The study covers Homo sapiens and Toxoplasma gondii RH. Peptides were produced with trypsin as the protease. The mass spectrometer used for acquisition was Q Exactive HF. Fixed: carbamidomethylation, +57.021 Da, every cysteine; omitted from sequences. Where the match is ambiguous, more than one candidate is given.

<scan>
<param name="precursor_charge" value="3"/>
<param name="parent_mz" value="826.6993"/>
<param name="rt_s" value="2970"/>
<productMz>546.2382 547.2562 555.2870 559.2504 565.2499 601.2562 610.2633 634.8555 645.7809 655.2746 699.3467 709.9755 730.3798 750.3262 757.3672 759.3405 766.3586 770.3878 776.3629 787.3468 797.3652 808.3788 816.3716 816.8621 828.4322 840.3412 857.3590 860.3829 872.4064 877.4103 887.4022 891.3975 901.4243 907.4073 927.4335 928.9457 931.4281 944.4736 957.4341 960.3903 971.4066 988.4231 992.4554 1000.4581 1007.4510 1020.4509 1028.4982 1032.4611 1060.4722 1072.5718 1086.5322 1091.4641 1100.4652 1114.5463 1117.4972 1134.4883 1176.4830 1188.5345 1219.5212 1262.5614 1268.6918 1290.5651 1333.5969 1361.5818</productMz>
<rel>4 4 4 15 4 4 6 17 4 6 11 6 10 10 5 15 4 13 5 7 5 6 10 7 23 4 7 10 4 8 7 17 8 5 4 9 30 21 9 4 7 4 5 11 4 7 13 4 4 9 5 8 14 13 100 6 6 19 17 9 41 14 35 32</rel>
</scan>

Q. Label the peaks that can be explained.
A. 776.3629 = y7 | 891.3975 = y8 +D | 1020.4509 = y9 +E | 1117.4972 = y10 +P | 559.2504 = y10 2+ | 1188.5345 = y11 +A | 547.2562 = b4 | 759.3405 = b6 +PD | 860.3829 = b7 +T | 931.4281 = b8 +A | 1091.4641 = b9 +C | 546.2382 = b9 2+ | 1219.5212 = b11 +AG | 610.2633 = b11 2+ | 1290.5651 = b12 +A | 645.7809 = b12 2+ | 1361.5818 = b13 +A | 1100.4652 = y10-NH3 | 601.2562 = b11-H2O 2+ | 1262.5614 = a12 | 1333.5969 = a13

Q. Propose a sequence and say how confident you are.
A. FRDQPDTACAGAAPEDNAQMANK, confident

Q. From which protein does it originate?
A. Cytidine and deoxycytidylate deaminase zinc-binding region domain-containing protein (TGRH88_031350, A0A7J6KA35, Toxoplasma gondii), residues 183 to 205.

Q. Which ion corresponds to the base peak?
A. m/z 1117.4972 corresponds to y10, i.e. the last 10 residues (PEDNAQMANK), charge 1+.